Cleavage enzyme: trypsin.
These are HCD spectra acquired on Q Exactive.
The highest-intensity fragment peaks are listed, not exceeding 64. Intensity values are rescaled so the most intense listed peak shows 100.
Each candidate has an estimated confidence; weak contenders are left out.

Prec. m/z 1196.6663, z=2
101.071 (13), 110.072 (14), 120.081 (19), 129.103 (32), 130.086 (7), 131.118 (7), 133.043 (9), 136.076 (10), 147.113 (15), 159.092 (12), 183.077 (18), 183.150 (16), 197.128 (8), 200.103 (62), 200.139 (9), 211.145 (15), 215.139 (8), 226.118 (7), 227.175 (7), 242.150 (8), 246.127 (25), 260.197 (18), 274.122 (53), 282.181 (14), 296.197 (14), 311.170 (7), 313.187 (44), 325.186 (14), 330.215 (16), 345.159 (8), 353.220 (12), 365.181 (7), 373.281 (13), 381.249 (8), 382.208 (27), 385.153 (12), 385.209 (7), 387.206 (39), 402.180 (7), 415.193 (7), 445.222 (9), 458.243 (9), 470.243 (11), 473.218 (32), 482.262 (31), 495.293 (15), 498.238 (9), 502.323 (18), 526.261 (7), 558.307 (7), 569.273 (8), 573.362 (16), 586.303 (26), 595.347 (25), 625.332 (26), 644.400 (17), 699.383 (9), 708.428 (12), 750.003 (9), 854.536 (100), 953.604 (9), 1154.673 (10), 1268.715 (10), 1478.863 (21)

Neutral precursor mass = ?
The expression (m/z − 1.00728) × 2 evaluates to 2391.318 Da.

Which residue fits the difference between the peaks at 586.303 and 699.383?
The residue mass of leucine or isoleucine (L/I) is 113.084, which matches the gap of 113.080.

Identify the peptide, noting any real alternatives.
AQLC[+57.0215]ILTNPINSNVPLAAEILK
Est. probability: 99%
Other possibilities: none in contention

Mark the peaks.
y1 at 147.11; y2 at 260.20; y3 at 373.28; y4 at 502.32; y5 at 573.36; y6 at 644.40; y8 at 854.54; y9 at 953.60; y11 at 1154.67; y12 at 1268.72; y14 at 1478.86; b2 at 200.10; b3 at 313.19; b4 at 473.22; b5 at 586.30; b6 at 699.38; y1-H2O at 129.10; y1-NH3 at 130.09; b2-NH3 at 183.08; b5-NH3 at 569.27; a4 at 445.22; a5 at 558.31; internal-PI-CO at 183.15; internal-VP at 197.13; internal-PI at 211.15; internal-LT at 215.14; internal-IL at 227.18; internal-QL at 242.15; internal-LC[+57.0215]-CO at 246.13; internal-LC[+57.0215] at 274.12; internal-PLA at 282.18; internal-NVP at 311.17; internal-NPI at 325.19; internal-PLAA at 353.22; internal-VPLA at 381.25; internal-LAAE at 385.21; internal-LC[+57.0215]I at 387.21; internal-QLC[+57.0215] at 402.18; internal-NSNV at 415.19; internal-PLAAE at 482.26; internal-PINSN at 526.26; internal-PLAAEI at 595.35; internal-PINSNV at 625.33; Imm-Q at 101.07; Imm-C(cam) at 133.04